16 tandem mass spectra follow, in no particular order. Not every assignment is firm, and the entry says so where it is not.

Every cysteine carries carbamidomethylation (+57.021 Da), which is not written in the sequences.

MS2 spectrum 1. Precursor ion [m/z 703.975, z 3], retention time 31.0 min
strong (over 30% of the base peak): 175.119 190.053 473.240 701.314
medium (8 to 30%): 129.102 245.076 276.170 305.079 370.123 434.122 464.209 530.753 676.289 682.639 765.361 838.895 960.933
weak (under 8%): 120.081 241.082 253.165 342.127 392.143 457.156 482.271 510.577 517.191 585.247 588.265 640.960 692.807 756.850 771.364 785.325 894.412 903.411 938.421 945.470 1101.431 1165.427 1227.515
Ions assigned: [(175.119, "y1"), (464.209, "y4"), (676.289, "y6"), (945.470, "y8"), (473.240, "y8++"), (530.753, "y9++"), (588.265, "y10++"), (701.314, "y12++"), (765.361, "y13++"), (838.895, "y14++"), (903.411, "y15++"), (960.933, "y16++"), (640.960, "y16+++"), (190.053, "b1"), (305.079, "b2"), (434.122, "b3"), (1165.427, "b9"), (692.807, "y12-NH3++"), (756.850, "y13-NH3++"), (894.412, "y15-H2O++"), (241.082, "b2-CH4SO"), (370.123, "b3-CH4SO"), (517.191, "b8-NH3++"), (1101.431, "b9-CH4SO"), (682.639, "p-CH4SO+++"), (245.076, "internal-DE"), (276.170, "internal-FK"), (342.127, "internal-PED"), (392.143, "internal-DEF"), (457.156, "internal-PEDD"), (482.271, "internal-DLRP"), (120.081, "immonium F")]
ID: [Acetyl]-M[Oxidation]DEFKPEDDLRPDSSDR
Confidence in the match: 0.99
Alternatives: none found
Calculated monoisotopic mass: 2108.8957 Da
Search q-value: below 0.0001
Residues the ladder does not order: P6-E7, L10-R11, P12-D13, S14-D16

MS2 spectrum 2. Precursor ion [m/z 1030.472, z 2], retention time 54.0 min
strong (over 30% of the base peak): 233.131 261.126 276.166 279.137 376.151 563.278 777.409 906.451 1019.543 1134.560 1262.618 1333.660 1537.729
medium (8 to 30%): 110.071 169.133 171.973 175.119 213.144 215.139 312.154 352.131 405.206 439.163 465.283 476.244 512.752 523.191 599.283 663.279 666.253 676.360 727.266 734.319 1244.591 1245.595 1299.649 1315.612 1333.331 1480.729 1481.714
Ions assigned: [(175.119, "y1"), (276.166, "y2"), (405.206, "y3"), (476.244, "y4"), (563.278, "y5"), (676.360, "y6"), (777.409, "y7"), (906.451, "y8"), (1019.543, "y9"), (1134.560, "y10"), (1262.618, "y11"), (1333.660, "y12"), (1480.729, "y13"), (1537.729, "y14"), (261.126, "b2"), (376.151, "b3"), (523.191, "b4"), (727.266, "b6"), (1244.591, "y11-H2O"), (1245.595, "y11-NH3"), (312.154, "b3-CH4SO"), (663.279, "b6-CH4SO"), (734.319, "b7-CH4SO"), (233.131, "a2"), (215.139, "internal-TI"), (352.131, "internal-M[Oxidation]GF")]
ID: M[Oxidation]LDM[Oxidation]GFAQDIETISAETR
Confidence in the match: 0.99
Alternatives: none found
Calculated monoisotopic mass: 2058.9238 Da
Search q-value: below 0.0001
Residues the ladder does not order: M1-L2

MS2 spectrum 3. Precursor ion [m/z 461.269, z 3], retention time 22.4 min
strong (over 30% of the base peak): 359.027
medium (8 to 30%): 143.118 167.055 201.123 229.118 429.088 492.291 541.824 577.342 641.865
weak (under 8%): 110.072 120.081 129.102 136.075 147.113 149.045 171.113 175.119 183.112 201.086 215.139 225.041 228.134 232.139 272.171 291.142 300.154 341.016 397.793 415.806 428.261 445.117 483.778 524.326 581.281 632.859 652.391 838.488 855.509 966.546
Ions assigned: [(175.119, "y1"), (272.171, "y2"), (855.509, "y7"), (428.261, "y7++"), (492.291, "y8++"), (541.824, "y9++"), (577.342, "y10++"), (641.865, "y11++"), (229.118, "b2"), (300.154, "b3"), (524.326, "y4-NH3"), (652.391, "y5-NH3"), (838.488, "y7-NH3"), (966.546, "y8-NH3"), (483.778, "y8-NH3++"), (632.859, "y11-H2O++"), (201.123, "a2")]
ID: VEAVQSVQLRPR
Confidence in the match: 0.99
Alternatives: none found
Calculated monoisotopic mass: 1380.7837 Da
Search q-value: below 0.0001
Residues the ladder does not order: S6-R10

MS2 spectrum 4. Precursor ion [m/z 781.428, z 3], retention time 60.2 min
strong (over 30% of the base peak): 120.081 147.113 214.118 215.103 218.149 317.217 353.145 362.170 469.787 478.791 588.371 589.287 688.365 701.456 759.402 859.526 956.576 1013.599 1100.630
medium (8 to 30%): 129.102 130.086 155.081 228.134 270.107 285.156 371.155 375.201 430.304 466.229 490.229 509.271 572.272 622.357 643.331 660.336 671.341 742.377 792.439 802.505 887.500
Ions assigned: [(147.113, "y1"), (218.149, "y2"), (317.217, "y3"), (430.304, "y4"), (588.371, "y6"), (701.456, "y7"), (802.505, "y8"), (859.526, "y9"), (956.576, "y10"), (478.791, "y10++"), (1013.599, "y11"), (1100.630, "y12"), (792.439, "y17++"), (215.103, "b2"), (362.170, "b3"), (688.365, "b6"), (759.402, "b7"), (129.102, "y1-H2O"), (130.086, "y1-NH3"), (469.787, "y10-H2O++"), (572.272, "b5-NH3"), (671.341, "b6-NH3"), (742.377, "b7-NH3"), (155.081, "internal-GP"), (214.118, "internal-NV"), (228.134, "internal-IN"), (270.107, "internal-PDG"), (285.156, "internal-NVA"), (371.155, "internal-PDGT"), (375.201, "internal-FIN"), (490.229, "internal-DFIN"), (120.081, "immonium F")]
ID: VDFINVAPDGTLSGPGTIGTIVAK
Confidence in the match: 0.99
Alternatives: none found
Calculated monoisotopic mass: 2341.2529 Da
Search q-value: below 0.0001
Residues the ladder does not order: V1-D2, I4-V6, P8-L12, G19-T20

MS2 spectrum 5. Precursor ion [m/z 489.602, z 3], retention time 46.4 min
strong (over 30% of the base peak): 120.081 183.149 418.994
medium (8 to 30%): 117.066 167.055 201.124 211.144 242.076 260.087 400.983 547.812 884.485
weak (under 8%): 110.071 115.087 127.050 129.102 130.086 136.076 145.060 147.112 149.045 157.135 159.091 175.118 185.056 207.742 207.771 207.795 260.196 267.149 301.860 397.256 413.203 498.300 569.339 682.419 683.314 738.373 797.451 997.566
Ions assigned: [(147.112, "y1"), (260.196, "y2"), (397.256, "y3"), (498.300, "y4"), (569.339, "y5"), (682.419, "y6"), (797.451, "y7"), (884.485, "y8"), (997.566, "y9"), (547.812, "y10++"), (145.060, "b2"), (260.087, "b3"), (129.102, "y1-H2O"), (130.086, "y1-NH3"), (127.050, "b2-H2O"), (242.076, "b3-H2O"), (117.066, "a2"), (413.203, "internal-SDLP"), (110.071, "immonium H")]
ID: GSDLPLSDLATHLK
Confidence in the match: 0.99
Alternatives: none found
Calculated monoisotopic mass: 1465.7777 Da
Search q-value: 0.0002
Residues the ladder does not order: G1-S2

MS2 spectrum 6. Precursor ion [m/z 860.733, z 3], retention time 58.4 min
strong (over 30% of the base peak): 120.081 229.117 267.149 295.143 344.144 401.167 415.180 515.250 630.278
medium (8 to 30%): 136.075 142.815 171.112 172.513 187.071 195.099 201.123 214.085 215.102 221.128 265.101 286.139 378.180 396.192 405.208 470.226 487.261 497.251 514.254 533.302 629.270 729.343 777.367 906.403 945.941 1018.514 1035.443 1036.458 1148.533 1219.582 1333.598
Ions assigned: [(405.208, "y4"), (533.302, "y5"), (777.367, "y7"), (906.403, "y8"), (1035.443, "y9"), (1148.533, "y10"), (1219.582, "y11"), (1333.598, "y12"), (945.941, "y17++"), (295.143, "b2"), (396.192, "b3"), (378.180, "b3-H2O"), (267.149, "a2"), (201.123, "internal-SL"), (229.117, "internal-DI"), (120.081, "immonium F")]
ID: FFTFM[Oxidation]SLEDINALEEEDKNSGK
Confidence in the match: 0.99
Alternatives: none found
Calculated monoisotopic mass: 2579.1738 Da
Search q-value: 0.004
Residues the ladder does not order: F4-M5, S6-I10, E16-D17, N19-K22

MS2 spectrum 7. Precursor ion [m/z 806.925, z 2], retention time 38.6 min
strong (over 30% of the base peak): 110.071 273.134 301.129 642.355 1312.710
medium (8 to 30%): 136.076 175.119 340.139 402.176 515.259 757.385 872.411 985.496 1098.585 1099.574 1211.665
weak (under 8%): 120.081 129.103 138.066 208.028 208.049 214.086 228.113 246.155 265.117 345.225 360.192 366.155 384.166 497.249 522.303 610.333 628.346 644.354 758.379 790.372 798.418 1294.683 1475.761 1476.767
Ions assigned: [(175.119, "y1"), (246.155, "y2"), (345.225, "y3"), (642.355, "y6"), (757.385, "y7"), (872.411, "y8"), (985.496, "y9"), (1098.585, "y10"), (1211.665, "y11"), (1312.710, "y12"), (1475.761, "y13"), (301.129, "b2"), (402.176, "b3"), (515.259, "b4"), (628.346, "b5"), (384.166, "b3-H2O"), (497.249, "b4-H2O"), (610.333, "b5-H2O"), (273.134, "a2"), (265.117, "internal-YT"), (110.071, "immonium H"), (136.076, "immonium Y"), (1476.767, "y13 M+1")]
ID: HYTIIIDDPAEVAR
Confidence in the match: 0.99
Alternatives: none found
Calculated monoisotopic mass: 1611.8257 Da
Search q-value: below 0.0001
Residues the ladder does not order: P9-E11

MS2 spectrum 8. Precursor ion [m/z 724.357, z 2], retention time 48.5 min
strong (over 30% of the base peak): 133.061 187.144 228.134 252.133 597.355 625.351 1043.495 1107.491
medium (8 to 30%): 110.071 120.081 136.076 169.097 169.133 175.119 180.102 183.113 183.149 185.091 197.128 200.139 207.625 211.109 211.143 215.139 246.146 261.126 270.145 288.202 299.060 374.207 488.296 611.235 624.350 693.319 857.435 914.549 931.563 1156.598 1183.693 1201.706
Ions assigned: [(175.119, "y1"), (288.202, "y2"), (693.319, "y5"), (1107.491, "y9"), (228.134, "b2"), (857.435, "y7-CH4SO"), (1043.495, "y9-CH4SO"), (211.109, "b2-NH3"), (200.139, "a2")]
ID: LNIGEDIEEM[Oxidation]LR
Confidence in the match: 0.90
Alternatives: none found
Calculated monoisotopic mass: 1446.7024 Da
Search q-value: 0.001
Residues the ladder does not order: L1-N2, G4-I7, E8-M10

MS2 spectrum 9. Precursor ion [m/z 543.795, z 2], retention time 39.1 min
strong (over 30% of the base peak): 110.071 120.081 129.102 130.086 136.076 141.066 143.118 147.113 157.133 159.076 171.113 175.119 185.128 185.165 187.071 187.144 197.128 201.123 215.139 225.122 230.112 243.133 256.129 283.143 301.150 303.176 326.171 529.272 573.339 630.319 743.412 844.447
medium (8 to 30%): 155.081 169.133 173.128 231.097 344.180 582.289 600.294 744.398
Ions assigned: [(175.119, "y1"), (303.176, "y2"), (529.272, "y4"), (630.319, "y5"), (743.412, "y6"), (844.447, "y7"), (243.133, "b2"), (344.180, "b3"), (225.122, "b2-H2O"), (326.171, "b3-H2O"), (215.139, "a2")]
ID: [Acetyl]-SLTLTPEQR
Confidence in the match: 0.99
Alternatives: none found
Calculated monoisotopic mass: 1085.5717 Da
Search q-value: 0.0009
Residues the ladder does not order: S1-L2, P6-E7

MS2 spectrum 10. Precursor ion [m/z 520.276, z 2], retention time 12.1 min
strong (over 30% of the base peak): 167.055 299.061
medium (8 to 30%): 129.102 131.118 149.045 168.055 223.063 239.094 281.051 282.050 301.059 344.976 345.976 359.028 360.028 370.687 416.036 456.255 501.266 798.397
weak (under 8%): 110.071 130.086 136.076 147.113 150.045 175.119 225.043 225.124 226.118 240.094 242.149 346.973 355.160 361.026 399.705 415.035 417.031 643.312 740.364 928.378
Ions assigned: [(147.113, "y1"), (501.266, "y4"), (798.397, "y7"), (399.705, "y7++"), (242.149, "b2"), (129.102, "y1-H2O"), (130.086, "y1-NH3"), (225.124, "b2-NH3")]
ID: LQPAEPQEK
Confidence in the match: 0.90
Alternatives: none found
Calculated monoisotopic mass: 1038.5346 Da
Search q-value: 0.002
Residues the ladder does not order: L1-Q2, P3-E5, P6-E8

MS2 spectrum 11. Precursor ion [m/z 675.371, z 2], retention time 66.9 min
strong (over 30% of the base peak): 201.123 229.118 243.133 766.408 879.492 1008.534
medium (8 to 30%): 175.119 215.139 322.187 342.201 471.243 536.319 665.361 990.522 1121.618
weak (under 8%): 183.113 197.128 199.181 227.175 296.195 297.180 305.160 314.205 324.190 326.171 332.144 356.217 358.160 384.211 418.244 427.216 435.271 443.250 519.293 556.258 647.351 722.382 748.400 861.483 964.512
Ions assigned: [(175.119, "y1"), (322.187, "y2"), (435.271, "y3"), (536.319, "y4"), (665.361, "y5"), (766.408, "y6"), (879.492, "y7"), (1008.534, "y8"), (1121.618, "y9"), (229.118, "b2"), (342.201, "b3"), (471.243, "b4"), (305.160, "y2-NH3"), (418.244, "y3-NH3"), (519.293, "y4-NH3"), (647.351, "y5-H2O"), (748.400, "y6-H2O"), (861.483, "y7-H2O"), (990.522, "y8-H2O"), (324.190, "b3-H2O"), (201.123, "a2"), (314.205, "a3"), (443.250, "a4"), (197.128, "internal-LT-H2O"), (199.181, "internal-LI-CO"), (215.139, "internal-LT"), (227.175, "internal-LI"), (243.133, "internal-IE"), (332.144, "internal-TET"), (356.217, "internal-LIE")]
ID: DLIELTETLFR
Confidence in the match: 0.99
Alternatives: none found
Calculated monoisotopic mass: 1348.7238 Da
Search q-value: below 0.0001
Residues the ladder does not order: D1-L2

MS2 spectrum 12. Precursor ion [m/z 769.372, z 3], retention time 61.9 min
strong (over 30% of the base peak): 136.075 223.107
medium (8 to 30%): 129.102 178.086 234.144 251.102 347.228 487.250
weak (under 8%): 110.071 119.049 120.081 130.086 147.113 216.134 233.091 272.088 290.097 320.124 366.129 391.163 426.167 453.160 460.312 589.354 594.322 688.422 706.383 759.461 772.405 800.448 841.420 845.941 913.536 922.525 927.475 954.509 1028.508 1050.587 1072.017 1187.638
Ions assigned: [(147.113, "y1"), (234.144, "y2"), (347.228, "y3"), (460.312, "y4"), (589.354, "y5"), (688.422, "y6"), (759.461, "y7"), (922.525, "y8"), (1050.587, "y9"), (1187.638, "y10"), (594.322, "y10++"), (772.405, "y13++"), (845.941, "y14++"), (927.475, "y15++"), (1028.508, "y17++"), (1072.017, "y18++"), (251.102, "b2"), (453.160, "b4"), (129.102, "y1-H2O"), (130.086, "y1-NH3"), (216.134, "y2-H2O"), (706.383, "y12-NH3++"), (233.091, "b2-H2O"), (320.124, "b3-H2O"), (223.107, "a2"), (272.088, "internal-SSD-H2O"), (290.097, "internal-SSD"), (366.129, "internal-SDY"), (391.163, "internal-FDQ"), (426.167, "internal-DYF"), (110.071, "immonium H"), (120.081, "immonium F"), (136.075, "immonium Y")]
ID: YSSDYFDQLHQYAVELISK
Confidence in the match: 0.99
Alternatives: none found
Calculated monoisotopic mass: 2305.0903 Da
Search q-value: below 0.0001
Residues the ladder does not order: S3-D4, D7-L9

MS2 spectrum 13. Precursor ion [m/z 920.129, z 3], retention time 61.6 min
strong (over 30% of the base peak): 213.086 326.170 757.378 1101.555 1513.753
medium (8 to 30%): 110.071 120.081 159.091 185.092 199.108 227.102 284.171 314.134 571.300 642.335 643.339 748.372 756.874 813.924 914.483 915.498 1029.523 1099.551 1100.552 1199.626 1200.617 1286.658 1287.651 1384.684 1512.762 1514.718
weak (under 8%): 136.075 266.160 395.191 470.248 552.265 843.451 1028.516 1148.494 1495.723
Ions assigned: [(1101.555, "y10"), (1384.684, "y12"), (756.874, "y13++"), (1495.723, "y13-NH3"), (110.071, "immonium H"), (120.081, "immonium F"), (159.091, "immonium W")]
ID: IIPGWGSSSDFVQPWFATLQAEHGK
Confidence in the match: 0.60
Alternatives: none found

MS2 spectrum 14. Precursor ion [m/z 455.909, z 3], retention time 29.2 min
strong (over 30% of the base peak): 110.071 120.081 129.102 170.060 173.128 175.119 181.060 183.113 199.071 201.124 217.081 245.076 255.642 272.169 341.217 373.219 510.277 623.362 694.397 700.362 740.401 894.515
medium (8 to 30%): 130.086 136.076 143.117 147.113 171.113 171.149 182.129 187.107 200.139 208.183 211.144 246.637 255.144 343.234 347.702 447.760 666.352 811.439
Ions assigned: [(175.119, "y1"), (272.169, "y2"), (373.219, "y3"), (510.277, "y4"), (255.642, "y4++"), (623.362, "y5"), (694.397, "y6"), (347.702, "y6++"), (894.515, "y8"), (447.760, "y8++"), (245.076, "b2"), (255.144, "y2-NH3"), (246.637, "y4-H2O++"), (217.081, "a2"), (173.128, "internal-SI-CO"), (183.113, "internal-SI-H2O"), (187.107, "internal-VS"), (201.124, "internal-SI"), (110.071, "immonium H")]
ID: DEQVSIALHTPR
Confidence in the match: 0.99
Alternatives: none found
Calculated monoisotopic mass: 1364.7048 Da
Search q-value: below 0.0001
Residues the ladder does not order: D1-E2, Q3-V4, S5-I6

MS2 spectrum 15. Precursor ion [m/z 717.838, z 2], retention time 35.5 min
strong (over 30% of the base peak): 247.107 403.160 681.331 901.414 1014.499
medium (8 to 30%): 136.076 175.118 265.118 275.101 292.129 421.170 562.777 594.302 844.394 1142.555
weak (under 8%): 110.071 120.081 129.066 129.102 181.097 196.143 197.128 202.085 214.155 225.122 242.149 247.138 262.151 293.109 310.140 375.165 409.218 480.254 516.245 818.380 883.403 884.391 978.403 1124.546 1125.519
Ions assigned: [(175.118, "y1"), (262.151, "y2"), (409.218, "y3"), (480.254, "y4"), (594.302, "y5"), (681.331, "y6"), (844.394, "y7"), (901.414, "y8"), (1014.499, "y9"), (1142.555, "y10"), (293.109, "b2"), (421.170, "b3"), (883.403, "y8-H2O"), (884.391, "y8-NH3"), (1124.546, "y10-H2O"), (1125.519, "y10-NH3"), (562.777, "y10-H2O++"), (275.101, "b2-H2O"), (403.160, "b3-H2O"), (516.245, "b4-H2O"), (265.118, "a2"), (214.155, "internal-QL-CO"), (242.149, "internal-QL"), (292.129, "internal-YQ"), (120.081, "immonium F"), (136.076, "immonium Y")]
ID: EYQLGYSNAFSR
Confidence in the match: 0.99
Alternatives: none found
Calculated monoisotopic mass: 1433.6575 Da
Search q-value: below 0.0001
Residues the ladder does not order: E1-Y2

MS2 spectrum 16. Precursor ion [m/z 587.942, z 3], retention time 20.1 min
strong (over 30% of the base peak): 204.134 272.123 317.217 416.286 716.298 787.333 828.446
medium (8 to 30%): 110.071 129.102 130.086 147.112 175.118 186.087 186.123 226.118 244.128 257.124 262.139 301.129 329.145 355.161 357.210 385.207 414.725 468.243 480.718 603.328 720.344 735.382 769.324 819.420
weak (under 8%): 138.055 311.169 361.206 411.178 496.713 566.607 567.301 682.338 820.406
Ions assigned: [(147.112, "y1"), (262.139, "y2"), (361.206, "y3"), (603.328, "y5"), (828.446, "y7"), (414.725, "y7++"), (301.129, "b2"), (716.298, "b6"), (787.333, "b7"), (129.102, "y1-H2O"), (130.086, "y1-NH3"), (244.128, "y2-H2O"), (411.178, "b3-H2O"), (769.324, "b7-H2O"), (566.607, "p-CH4SO+++"), (355.161, "internal-PQE"), (468.243, "internal-PQEL"), (682.338, "internal-PQELVD"), (110.071, "immonium H")]
ID: HYQTGEAM[Oxidation]PQELVDK
Confidence in the match: 0.99
Alternatives: none found
Calculated monoisotopic mass: 1760.8039 Da
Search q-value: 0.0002
Residues the ladder does not order: H1-Y2, Q3-E6, P9-Q10, E11-L12

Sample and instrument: The proteins were cleaved with trypsin. Spectra were recorded on Q Exactive using HCD fragmentation.